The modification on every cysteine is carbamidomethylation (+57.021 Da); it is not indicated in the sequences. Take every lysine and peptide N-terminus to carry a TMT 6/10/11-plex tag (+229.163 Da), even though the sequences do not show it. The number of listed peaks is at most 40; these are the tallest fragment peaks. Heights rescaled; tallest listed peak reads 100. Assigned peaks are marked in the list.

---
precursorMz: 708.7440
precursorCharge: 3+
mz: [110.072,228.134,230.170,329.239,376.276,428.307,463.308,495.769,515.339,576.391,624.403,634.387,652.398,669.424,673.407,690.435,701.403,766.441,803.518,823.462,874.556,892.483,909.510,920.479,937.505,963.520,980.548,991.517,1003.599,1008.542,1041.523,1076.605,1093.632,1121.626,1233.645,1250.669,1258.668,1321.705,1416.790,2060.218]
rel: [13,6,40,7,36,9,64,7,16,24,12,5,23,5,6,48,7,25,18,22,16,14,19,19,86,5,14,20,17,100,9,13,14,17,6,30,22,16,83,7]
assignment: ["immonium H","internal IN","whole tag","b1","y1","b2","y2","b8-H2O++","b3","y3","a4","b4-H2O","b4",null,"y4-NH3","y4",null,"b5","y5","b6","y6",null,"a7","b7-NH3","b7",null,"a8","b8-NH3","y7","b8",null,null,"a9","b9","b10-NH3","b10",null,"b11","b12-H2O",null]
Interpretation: VVSHNGNAIEAINISK
Confidence: 0.99
Mods: only the fixed ones | Calculated monoisotopic mass: 2123.2104 Da | Backbone bonds with an ion: 15 of 15 | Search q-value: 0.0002 | Organism: Staphylococcus aureus | Residues the ladder does not order: none

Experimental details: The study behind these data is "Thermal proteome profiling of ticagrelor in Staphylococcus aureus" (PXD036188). Sample origin: Staphylococcus aureus. Recorded for this sample: tmt mix: ticagrelor doses and temperatures (2D thermal proteome profiling). Enzymatic digestion was performed using trypsin. Source instrument: Q Exactive.